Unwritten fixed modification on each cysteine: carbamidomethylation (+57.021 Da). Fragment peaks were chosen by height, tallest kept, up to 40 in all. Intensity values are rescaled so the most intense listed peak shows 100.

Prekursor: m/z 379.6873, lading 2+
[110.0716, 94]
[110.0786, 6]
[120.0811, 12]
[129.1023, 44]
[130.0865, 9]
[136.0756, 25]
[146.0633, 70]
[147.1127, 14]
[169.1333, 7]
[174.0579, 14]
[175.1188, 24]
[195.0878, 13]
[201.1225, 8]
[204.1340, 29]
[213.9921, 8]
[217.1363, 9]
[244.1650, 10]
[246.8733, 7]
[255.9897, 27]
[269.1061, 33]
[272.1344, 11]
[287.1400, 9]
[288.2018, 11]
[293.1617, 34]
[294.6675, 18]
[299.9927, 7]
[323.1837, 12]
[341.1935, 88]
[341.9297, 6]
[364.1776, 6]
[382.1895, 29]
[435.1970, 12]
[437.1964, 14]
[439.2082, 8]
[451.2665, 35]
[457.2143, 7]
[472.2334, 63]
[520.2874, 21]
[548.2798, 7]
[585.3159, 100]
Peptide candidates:
* [Acetyl]-MLMHGK: confident
Modified residues: acetylation on the N-terminus | Chemical formula: C32H55N9O8S2 | Precursor neutral mass: 757.360 Da | Order not shown by the fragments: none
Labelled peaks:
m/z 585.3159: y5
m/z 110.0716: immonium H
m/z 341.1935: y3
m/z 146.0633: a1
m/z 472.2334: y4
m/z 129.1023: y1-H2O
m/z 293.1617: y5 2+
m/z 269.1061: internal MH
m/z 204.1340: y2
m/z 382.1895: internal LMH
m/z 147.1127: y1
m/z 174.0579: b1
m/z 195.0878: internal HG
m/z 323.1837: y3-H2O
m/z 130.0865: y1-NH3
m/z 287.1400: b2
m/z 439.2082: internal LMHG

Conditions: Biological source: Homo sapiens. The protease here was trypsin. The method of fragmentation was HCD.